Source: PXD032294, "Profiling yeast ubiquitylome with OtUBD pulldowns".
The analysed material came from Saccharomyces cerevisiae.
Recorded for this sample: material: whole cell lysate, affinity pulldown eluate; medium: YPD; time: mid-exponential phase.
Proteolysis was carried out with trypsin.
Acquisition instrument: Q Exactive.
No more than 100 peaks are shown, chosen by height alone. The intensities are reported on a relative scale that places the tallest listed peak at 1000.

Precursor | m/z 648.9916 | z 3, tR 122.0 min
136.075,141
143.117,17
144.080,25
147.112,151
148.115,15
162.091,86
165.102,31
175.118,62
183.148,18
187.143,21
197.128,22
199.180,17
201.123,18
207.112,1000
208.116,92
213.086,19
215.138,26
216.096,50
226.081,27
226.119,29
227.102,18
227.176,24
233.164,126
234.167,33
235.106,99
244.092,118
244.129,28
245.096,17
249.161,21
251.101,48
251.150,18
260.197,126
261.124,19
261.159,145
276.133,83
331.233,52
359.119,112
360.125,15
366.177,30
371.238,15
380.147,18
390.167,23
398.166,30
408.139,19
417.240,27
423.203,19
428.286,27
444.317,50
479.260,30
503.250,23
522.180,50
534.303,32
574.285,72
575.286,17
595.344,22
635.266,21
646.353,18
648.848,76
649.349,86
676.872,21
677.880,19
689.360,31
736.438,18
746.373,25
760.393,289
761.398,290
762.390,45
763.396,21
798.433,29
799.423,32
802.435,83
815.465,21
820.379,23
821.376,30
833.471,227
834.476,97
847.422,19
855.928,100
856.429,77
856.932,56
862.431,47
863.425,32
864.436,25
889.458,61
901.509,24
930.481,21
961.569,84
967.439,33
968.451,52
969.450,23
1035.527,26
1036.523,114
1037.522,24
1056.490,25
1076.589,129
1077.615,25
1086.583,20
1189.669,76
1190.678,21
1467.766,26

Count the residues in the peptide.
Number of residues: 16.

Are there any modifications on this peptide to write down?
No modification to report.

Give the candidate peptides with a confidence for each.
SFNEDYLDKPYELAIK
ID confidence: confident

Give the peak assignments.
147.112 y1
260.197 y2
331.233 y3
444.317 y4
833.471 y7
417.240 y7^2+
961.569 y8
1076.589 y9
1189.669 y10
595.344 y10^2+
676.872 y11^2+
1467.766 y12
855.928 y14^2+
235.106 b2
815.465 y7-18
847.422 y14-17^2+
207.112 a2
216.096 internal-NE-28
226.081 internal-NE-18
244.092 internal-NE
244.129 internal-DK
261.124 internal-PY
359.119 internal-NED
390.167 internal-PYE
408.139 internal-EDY
503.250 internal-PYEL
522.180 internal-NEDY
574.285 internal-PYELA
136.075 immonium Y
148.115 y1 isotope
208.116 a2 isotope
245.096 internal-NE isotope
360.125 internal-NED isotope
575.286 internal-PYELA isotope
834.476 y7 isotope
856.429 y14^2+ isotope
856.932 y14^2+ 2nd isotope
1190.678 y10 isotope

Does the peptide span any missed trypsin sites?
None were missed.

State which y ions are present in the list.
y1, y2, y3, y4, y7, y8, y9, y10, y11, y12 and y14.

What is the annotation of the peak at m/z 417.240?
m/z: 417.240 | Ion: y7^2+ | Description: the last 7 residues (PYELAIK), charge 2+

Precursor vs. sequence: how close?
Calculated m/z 648.9912 implies an error of +0.7 ppm.